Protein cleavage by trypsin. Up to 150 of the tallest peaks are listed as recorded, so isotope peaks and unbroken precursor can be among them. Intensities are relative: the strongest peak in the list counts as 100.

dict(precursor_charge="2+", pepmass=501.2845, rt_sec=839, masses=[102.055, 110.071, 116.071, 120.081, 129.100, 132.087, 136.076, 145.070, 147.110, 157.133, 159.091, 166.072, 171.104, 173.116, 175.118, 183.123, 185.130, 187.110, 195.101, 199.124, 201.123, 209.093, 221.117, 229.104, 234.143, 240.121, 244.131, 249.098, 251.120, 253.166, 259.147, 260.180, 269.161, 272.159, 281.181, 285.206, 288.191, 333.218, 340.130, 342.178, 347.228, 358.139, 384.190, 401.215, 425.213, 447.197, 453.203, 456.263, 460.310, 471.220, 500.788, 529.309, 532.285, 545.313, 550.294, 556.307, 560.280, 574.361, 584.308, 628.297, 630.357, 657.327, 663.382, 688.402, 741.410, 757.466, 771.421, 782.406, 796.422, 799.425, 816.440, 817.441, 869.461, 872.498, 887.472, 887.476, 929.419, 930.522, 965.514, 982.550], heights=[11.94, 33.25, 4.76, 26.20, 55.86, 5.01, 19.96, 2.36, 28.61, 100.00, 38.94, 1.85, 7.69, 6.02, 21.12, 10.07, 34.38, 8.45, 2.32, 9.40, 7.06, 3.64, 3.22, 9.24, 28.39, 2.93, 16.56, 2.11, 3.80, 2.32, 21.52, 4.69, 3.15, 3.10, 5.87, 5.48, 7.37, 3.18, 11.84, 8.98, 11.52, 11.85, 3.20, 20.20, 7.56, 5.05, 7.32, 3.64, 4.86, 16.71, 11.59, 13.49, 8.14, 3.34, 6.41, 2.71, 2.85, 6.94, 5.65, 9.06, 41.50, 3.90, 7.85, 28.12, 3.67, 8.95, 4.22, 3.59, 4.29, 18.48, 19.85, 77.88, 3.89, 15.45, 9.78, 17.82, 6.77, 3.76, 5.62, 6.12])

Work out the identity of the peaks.
157.133: a2, 817.441: y7, 185.130: b2, 147.110: y1, 234.143: y2, 688.402: y6, 799.425: y7-H2O, 471.220: int. LENN, 102.055: Imm-E, 347.228: y3, 342.178: int. NNL, 574.361: y5, 460.310: y4, 930.522: y8

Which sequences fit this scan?
ALENNLISK
Match probability: 0.99

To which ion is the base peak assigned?
mz=157.133; ion=a2; description=the first 2 residues (AL), charge 1+, minus CO

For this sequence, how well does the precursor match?
m/z (calc) = 501.2849; error = -0.9 ppm.

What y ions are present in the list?
y1, y2, y3, y4, y5, y6, y7 and y8.